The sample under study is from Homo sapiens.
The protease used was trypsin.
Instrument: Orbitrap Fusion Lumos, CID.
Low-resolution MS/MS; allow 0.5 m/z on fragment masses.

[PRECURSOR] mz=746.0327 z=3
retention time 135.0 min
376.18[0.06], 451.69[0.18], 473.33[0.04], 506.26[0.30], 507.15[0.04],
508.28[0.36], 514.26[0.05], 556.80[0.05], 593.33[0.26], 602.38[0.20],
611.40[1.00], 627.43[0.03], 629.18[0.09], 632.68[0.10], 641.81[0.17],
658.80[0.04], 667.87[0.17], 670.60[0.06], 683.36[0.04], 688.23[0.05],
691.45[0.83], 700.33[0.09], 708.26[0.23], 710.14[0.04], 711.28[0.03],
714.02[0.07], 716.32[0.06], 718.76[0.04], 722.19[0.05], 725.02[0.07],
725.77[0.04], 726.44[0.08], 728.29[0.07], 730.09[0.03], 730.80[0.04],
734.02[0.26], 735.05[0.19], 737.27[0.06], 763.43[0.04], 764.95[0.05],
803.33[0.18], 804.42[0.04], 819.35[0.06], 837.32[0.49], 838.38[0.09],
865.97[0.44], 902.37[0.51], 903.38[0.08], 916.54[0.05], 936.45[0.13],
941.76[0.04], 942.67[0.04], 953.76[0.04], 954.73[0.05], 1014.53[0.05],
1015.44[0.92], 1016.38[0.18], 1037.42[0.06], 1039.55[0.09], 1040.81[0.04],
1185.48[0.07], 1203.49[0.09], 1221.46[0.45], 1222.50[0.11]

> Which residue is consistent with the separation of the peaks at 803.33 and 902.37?
The distance between the peaks is 99.04, which fits the residue mass of valine (V), 99.07.

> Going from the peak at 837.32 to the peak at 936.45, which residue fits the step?
Here the gap is 99.13, a match for valine (V) with its residue mass of 99.07.

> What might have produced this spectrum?
[+229.1629]-DEDVDVLPSTVEDSPFSR (confidence 0.99)

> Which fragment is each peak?
y4 (506.26), y5 +S (593.33), y6 +D (708.26), y7 +E (837.32), y8 +V (936.45), y9 +T (1037.42), y11 +PS (1221.46), y11++ (611.40), y12++ +L (667.87), b4 (688.23), b5 +D (803.33), b6 +V (902.37), b6++ (451.69), b7 +L (1015.44), b7++ (508.28), b11++ (700.33), b12++ +E (764.95), b14++ +DS (865.97), y7-H2O (819.35), y11-H2O (1203.49), y11-H2O++ (602.38), b10-H2O++ (641.81), b11-H2O++ (691.45), y4 isotope (507.15), b5 isotope (804.42), y7 isotope (838.38), b6 isotope (903.38), b7 isotope (1016.38), y11 isotope (1222.50)

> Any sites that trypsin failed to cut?
No missed cleavages.